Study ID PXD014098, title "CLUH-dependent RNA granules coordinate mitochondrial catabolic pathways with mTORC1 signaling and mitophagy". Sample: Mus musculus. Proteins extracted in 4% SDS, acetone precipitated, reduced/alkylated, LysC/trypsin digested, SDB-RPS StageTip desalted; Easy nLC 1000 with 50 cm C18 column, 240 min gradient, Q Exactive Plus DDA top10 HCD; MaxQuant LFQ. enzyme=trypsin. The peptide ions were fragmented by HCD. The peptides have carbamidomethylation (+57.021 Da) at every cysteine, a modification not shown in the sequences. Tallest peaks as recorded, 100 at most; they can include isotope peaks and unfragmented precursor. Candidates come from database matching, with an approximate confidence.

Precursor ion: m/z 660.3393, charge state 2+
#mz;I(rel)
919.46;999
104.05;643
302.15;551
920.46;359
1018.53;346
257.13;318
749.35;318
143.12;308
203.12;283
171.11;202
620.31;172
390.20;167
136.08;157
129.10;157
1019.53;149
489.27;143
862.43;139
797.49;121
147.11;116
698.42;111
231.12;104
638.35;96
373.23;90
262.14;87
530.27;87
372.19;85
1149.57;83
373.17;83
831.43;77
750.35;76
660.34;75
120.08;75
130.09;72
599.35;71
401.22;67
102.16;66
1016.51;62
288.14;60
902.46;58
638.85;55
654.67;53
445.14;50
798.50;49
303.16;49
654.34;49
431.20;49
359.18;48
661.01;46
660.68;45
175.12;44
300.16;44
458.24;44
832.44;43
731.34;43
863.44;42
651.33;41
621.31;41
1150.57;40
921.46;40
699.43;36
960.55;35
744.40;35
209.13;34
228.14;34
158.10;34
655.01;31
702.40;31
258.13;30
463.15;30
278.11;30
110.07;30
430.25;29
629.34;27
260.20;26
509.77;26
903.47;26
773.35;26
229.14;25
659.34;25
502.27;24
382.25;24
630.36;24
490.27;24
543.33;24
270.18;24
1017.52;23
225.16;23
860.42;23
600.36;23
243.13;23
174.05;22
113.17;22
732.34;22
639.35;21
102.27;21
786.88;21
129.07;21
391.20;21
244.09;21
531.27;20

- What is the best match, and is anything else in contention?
  GLMVGIEMVQDK
Probability: 99%

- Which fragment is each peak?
  147.11	y1
262.14	y2
390.20	y3
489.27	y4
620.31	y5
749.35	y6
862.43	y7
919.46	y8
1018.53	y9
509.77	y9(2+)
1149.57	y10
171.11	b2
302.15	b3
401.22	b4
458.24	b5
129.10	y1-18
130.09	y1-17
372.19	y3-18
373.17	y3-17
731.34	y6-18
143.12	a2
373.23	a4
430.25	a5
651.33	precursor-18(2+)
660.34	precursor(2+)
203.12	int MV-28
228.14	int VQ
231.12	int MV
243.13	int IE
244.09	int QD
270.18	int VGI
288.14	int MVG
300.16	int GIE
359.18	int MVQ
431.20	int GIEM
104.05	M immonium
303.16	b3 iso1
391.20	y3 iso1
490.27	y4 iso1
621.31	y5 iso1
732.34	y6-18 iso1
750.35	y6 iso1
863.44	y7 iso1
920.46	y8 iso1
921.46	y8 iso2
1019.53	y9 iso1
1150.57	y10 iso1
Another precursor seems to contribute: TRIIDVVYNASNNELVR [z=3] - y1 175.12, b5 599.35, y5 630.36, b6 698.42, y6 744.40, b7 797.49, y7 831.43, b8 960.55, y9 1016.51